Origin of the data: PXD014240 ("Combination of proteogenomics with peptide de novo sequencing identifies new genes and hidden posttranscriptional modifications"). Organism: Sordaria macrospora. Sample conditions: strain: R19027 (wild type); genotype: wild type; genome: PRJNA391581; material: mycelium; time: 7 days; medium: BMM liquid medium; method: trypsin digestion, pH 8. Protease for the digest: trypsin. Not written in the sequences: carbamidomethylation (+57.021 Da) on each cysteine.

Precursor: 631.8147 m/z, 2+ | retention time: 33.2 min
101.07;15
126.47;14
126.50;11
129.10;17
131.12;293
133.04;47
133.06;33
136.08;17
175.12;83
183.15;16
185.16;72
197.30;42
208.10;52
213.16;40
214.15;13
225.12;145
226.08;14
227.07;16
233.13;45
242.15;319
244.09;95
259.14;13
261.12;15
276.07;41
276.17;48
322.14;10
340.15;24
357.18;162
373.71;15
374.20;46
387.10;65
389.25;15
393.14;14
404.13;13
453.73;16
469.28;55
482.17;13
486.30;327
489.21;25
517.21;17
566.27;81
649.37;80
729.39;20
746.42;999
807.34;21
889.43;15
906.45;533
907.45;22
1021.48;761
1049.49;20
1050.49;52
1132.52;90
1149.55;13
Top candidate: LQDCPYPITR (confidence 0.99)
Elemental formula: C55H87N15O17S
Precursor error: +1.9 ppm
Matched intensity: 82%
Bonds covered: 9 of 9
Source protein: ATP-grasp domain-containing protein (SMACR_05491, A0A8S9A0B2)
Location: 151-160
Neutral mass: 1261.615 Da
Order not fixed by the main ion series: none
Interpreted peaks: y1 = 175.12, y2 = 276.17, y3 = 389.25, y4 = 486.30, y5 = 649.37, y6 = 746.42, y6++ = 373.71, y7 = 906.45, y7++ = 453.73, y8 = 1021.48, y9 = 1149.55, b2 = 242.15, b3 = 357.18, b4 = 517.21, y2-NH3 = 259.14, y4-NH3 = 469.28, y6-NH3 = 729.39, y7-NH3 = 889.43, y9-NH3 = 1132.52, y9-H2O++ = 566.27, b2-NH3 = 225.12, b3-NH3 = 340.15, a2 = 214.15, a4 = 489.21, internal PY-CO = 233.13, internal QD = 244.09, internal PY = 261.12, internal DC = 276.07, internal QDC = 404.13, immonium Q = 101.07, immonium C(cam) = 133.04, immonium Y = 136.08